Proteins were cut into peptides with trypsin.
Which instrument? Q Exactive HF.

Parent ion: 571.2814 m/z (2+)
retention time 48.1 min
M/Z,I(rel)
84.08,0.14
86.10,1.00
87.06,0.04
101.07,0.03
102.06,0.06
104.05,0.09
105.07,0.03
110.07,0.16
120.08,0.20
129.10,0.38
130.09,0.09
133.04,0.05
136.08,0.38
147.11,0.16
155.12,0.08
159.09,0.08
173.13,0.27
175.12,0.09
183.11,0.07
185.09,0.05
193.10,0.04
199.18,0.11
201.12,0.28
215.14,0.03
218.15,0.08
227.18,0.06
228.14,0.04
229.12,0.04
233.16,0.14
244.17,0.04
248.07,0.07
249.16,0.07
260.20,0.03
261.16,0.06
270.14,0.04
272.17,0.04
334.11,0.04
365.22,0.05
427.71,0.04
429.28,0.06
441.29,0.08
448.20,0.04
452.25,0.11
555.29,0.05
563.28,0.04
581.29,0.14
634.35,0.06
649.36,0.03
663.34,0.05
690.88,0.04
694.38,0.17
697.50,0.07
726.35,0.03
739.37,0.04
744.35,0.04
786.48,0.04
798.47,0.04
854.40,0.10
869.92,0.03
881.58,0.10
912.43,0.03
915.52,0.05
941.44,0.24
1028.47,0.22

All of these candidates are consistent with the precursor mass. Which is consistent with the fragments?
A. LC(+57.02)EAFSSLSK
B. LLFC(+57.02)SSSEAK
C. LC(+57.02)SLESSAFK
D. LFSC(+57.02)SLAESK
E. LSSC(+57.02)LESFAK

LSSC(+57.02)LESFAK, option E.

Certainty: 99%
Peak annotations:
mz,ion
147.11,y1
218.15,y2
365.22,y3
452.25,y4
581.29,y5
694.38,y6
854.40,y7
427.71,y7^2+
941.44,y8
1028.47,y9
201.12,b2
129.10,y1-H2O
130.09,y1-NH3
563.28,y5-H2O
183.11,b2-H2O
270.14,b3-H2O
173.13,a2
248.07,int. SC(+57.02)
84.08,imm K-NH3
86.10,imm L/I
102.06,imm E
120.08,imm F
133.04,imm C(cam)